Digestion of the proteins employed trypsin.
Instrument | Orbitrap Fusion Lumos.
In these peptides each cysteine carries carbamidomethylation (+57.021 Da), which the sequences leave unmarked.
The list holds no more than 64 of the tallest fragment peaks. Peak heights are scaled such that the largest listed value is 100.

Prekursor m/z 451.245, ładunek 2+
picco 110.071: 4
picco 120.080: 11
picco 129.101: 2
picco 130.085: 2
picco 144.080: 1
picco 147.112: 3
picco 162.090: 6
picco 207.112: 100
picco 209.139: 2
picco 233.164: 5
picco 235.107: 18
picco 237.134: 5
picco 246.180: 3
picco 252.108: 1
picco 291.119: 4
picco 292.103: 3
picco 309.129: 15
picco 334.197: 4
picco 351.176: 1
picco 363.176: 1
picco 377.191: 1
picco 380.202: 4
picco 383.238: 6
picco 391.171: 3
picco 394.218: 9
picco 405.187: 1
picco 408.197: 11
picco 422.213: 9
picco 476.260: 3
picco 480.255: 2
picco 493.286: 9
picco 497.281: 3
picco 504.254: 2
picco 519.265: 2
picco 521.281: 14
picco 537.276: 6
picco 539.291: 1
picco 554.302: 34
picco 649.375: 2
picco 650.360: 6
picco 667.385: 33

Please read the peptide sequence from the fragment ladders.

Since the precursor at m/z 451.245 has charge 2+, its neutral mass is 900.475 Da.

y series, read from the C-terminus, beginning at water plus a proton (19.018):
y1 147.112: +128.094 = K
y2 246.180: +99.068 = V
y3 383.238: +137.058 = H
y4 497.281: +114.043 = N
y5 554.302: +57.021 = G
y6 667.385: +113.083 = L/I
Spacing between the final y ion and MH+: 234.10 = tentatively A + Y, or F + S, or H + P, order unknown

Reading, N- to C-terminus: (234.10 Da)LGNHVK (unresolved stretches are given as masses). L = Leu or Ile.

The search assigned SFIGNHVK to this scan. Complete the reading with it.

234.10 Da is SF, whose residues add up to 234.100.
The whole peptide comes to 900.482 Da, against 900.475 measured.

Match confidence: confident, 99%
Peak identities:
110.071,H immonium
120.080,F immonium
129.101,y1-H2O+
130.085,y1-NH3+
147.112,y1+
207.112,a2+
209.139,HV-CO internal
235.107,b2+
237.134,HV internal
246.180,y2+
252.108,NH internal
309.129,GNH internal
334.197,y6++
351.176,NHV internal
383.238,y3+
408.197,GNHV internal
422.213,IGNH internal
480.255,y4-NH3+
497.281,y4+
537.276,y5-NH3+
554.302,y5+
650.360,y6-NH3+
667.385,y6+